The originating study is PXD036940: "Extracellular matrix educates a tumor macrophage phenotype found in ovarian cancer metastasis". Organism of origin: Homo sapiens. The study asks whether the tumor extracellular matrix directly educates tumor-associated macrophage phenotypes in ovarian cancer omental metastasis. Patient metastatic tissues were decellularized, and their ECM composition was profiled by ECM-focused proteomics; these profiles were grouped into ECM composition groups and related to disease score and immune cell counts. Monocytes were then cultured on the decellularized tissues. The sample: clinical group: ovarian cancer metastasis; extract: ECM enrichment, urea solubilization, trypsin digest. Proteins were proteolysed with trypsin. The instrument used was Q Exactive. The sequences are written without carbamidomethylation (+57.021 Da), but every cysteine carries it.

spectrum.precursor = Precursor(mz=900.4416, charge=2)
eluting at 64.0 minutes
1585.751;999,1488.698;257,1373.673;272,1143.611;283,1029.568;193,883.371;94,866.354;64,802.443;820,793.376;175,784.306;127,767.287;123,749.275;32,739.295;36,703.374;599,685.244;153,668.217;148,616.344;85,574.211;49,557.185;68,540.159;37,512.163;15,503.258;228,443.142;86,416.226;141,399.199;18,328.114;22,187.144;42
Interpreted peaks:
187.14  a(2)
328.11  int(PDD)
399.20  y(4)-NH3
416.23  y(4)
443.14  int(PDDD)
503.26  y(5)
557.19  int(PDDDN)
616.34  y(6)
685.24  int(PDDDNQ)
703.37  y(7)
793.38  y(15)++
802.44  y(8)
1029.57  y(10)
1143.61  y(11)
1373.67  y(13)
1488.70  y(14)
1585.75  y(15)
Shortlist:
* TIPDDDNQVVSLSPGSR: secure
PTMs: none
Theoretical neutral mass: 1798.8697 Da
Intensity explained: 86%
Bonds covered: 10 of 16
Neutral mass: 1798.869 Da